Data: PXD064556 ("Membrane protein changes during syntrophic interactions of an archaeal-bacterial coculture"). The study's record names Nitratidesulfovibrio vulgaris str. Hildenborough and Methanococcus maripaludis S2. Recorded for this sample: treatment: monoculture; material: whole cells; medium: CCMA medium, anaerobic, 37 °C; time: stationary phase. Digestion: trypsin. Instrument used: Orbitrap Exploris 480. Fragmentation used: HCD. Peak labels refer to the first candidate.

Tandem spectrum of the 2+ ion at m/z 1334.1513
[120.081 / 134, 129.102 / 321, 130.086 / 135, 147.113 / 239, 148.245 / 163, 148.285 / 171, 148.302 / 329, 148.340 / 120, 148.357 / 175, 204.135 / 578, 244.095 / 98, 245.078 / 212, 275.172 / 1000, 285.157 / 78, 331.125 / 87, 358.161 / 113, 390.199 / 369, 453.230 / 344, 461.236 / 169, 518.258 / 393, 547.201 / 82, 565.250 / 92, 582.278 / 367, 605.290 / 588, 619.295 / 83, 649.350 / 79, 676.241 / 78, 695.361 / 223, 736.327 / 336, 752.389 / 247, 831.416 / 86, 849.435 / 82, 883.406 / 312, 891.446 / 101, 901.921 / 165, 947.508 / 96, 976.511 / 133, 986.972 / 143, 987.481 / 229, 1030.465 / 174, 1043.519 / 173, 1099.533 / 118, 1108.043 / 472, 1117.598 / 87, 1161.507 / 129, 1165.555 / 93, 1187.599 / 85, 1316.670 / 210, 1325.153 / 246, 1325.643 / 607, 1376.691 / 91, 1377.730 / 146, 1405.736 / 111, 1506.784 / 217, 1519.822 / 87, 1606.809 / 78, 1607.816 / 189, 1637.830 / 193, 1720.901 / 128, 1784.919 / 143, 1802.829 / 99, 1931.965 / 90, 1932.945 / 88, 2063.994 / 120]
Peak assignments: 147.113 = y_1+ +K, 204.135 = y_2+ +G, 275.172 = y_3+ +A, 390.199 = y_4+ +D, 461.236 = y_5+ +A, 518.258 = y_6+ +G, 605.290 = y_7+ +S, 736.327 = y_8+ +M, 883.406 = y_9+ +F, 1030.465 = y_10+ +F, 1161.507 = y_11+ +M, 1802.829 = y_17+, 901.921 = y_17++, 986.972 = y_19++ +GI, 1043.519 = y_20++ +L, 1108.043 = y_21++ +E, 1165.555 = y_22++ +D, 453.230 = b_4+, 582.278 = b_5+ +E, 695.361 = b_6+ +L, 752.389 = b_7+ +G, 1377.730 = b_13+, 1506.784 = b_14+ +E, 1637.830 = b_15+ +M, 1784.919 = b_16+ +F, 1931.965 = b_17+ +F, 129.102 = y_1-H2O+, 130.086 = y_1-NH3+, 1099.533 = y_21-NH3++, 565.250 = b_5-NH3+, 1325.153 = parent-H2O++, 1325.643 = parent-NH3++, 244.095 = internal-GGE, 245.078 = internal-DE, 285.157 = internal-GIGG, 331.125 = internal-SGAD, 358.161 = internal-LDE, 120.081 = imm F, 987.481 = y_19++ M+1
Top hit: [-17.0265]-QILDELGIGGERLEMFFMSGADAGK (99%)
Monoisotopic mass: 2666.2720 Da
Precursor error: +6.0 ppm
Share of listed intensity explained: 76%
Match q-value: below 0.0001
Protein: F420-non-reducing hydrogenase vhu iron-sulfur subunit D (vhuD, Q6LWL3)
Observed mass: 2666.288 Da
Order not fixed by the main ion series: Q1-L3, G9-L13